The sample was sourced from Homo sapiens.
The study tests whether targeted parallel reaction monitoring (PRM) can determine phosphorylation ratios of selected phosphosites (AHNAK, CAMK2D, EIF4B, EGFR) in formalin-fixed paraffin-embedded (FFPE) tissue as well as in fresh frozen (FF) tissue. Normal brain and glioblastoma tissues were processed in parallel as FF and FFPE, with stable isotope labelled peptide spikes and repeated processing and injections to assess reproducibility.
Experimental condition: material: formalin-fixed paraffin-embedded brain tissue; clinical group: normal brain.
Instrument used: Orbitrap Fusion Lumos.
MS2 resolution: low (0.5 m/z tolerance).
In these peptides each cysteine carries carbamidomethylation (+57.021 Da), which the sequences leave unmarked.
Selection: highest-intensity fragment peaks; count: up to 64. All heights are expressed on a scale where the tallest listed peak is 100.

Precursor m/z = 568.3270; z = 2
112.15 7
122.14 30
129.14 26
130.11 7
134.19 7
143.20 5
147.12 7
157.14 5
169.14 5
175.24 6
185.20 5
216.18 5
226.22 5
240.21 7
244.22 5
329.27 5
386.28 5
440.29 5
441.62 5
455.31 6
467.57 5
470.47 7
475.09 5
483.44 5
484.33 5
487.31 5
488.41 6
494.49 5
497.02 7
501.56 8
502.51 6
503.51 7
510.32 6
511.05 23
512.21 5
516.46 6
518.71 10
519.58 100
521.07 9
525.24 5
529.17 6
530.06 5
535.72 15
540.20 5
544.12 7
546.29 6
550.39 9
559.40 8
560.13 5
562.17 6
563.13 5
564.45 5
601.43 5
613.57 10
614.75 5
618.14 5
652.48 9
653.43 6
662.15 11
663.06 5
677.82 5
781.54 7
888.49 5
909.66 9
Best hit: KKEPLIIS[+79.9663]K
Posterior probability: 0.50
Other contenders: KKEPLILS[+79.9663]K (prob. 0.50)
Leucine and isoleucine cannot be told apart here.
Observed mass: 1134.639 Da
Ions assigned (best match):
* 147.12 = y1
* 540.20 = y4
* 386.28 = b3
* 483.44 = b4
* 129.14 = y1-H2O
* 216.18 = y2-H3PO4
* 329.27 = y3-H3PO4
* 652.48 = y6-H3PO4
* 781.54 = y7-H3PO4
* 909.66 = y8-H3PO4
* 240.21 = b2-NH3
* 519.58 = precursor-H3PO4²⁺
* 559.40 = precursor-H2O²⁺